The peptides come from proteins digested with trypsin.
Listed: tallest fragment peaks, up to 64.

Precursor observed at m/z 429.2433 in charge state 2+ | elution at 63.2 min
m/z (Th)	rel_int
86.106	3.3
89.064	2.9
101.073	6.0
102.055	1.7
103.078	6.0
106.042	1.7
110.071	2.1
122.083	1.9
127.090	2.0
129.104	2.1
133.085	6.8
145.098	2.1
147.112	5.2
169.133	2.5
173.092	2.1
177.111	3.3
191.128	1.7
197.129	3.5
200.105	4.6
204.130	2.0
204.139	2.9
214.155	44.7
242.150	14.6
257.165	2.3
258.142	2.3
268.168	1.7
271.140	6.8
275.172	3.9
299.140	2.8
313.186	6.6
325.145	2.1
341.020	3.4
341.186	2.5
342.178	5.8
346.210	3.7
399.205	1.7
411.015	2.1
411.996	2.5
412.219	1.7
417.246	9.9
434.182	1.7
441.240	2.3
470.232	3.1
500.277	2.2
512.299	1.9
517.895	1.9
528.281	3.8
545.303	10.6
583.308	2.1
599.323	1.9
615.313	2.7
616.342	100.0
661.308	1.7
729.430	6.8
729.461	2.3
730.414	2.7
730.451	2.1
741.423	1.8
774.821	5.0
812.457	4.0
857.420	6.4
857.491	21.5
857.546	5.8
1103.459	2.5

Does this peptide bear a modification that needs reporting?
Yes, the following: carbamidomethylation on the N-terminus.

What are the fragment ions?
- y1-H2O, 129.104
- y1, 147.112
- int AQ, 200.105
- a2, 214.155
- b2, 242.150
- y2-NH3, 258.142
- int AQA, 271.140
- y2, 275.172
- b3, 313.186
- int AQAA, 342.178
- y3, 346.210
- y4, 417.246
- b4, 441.240
- y5-NH3, 528.281
- y5, 545.303
- y6-NH3, 599.323
- y6, 616.342
- y7, 729.430
- precursor, 857.491

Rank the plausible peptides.
- [Carbamidomethyl]-ALAQAAQK	85%

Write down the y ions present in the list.
y1, y2, y3, y4, y5, y6 and y7.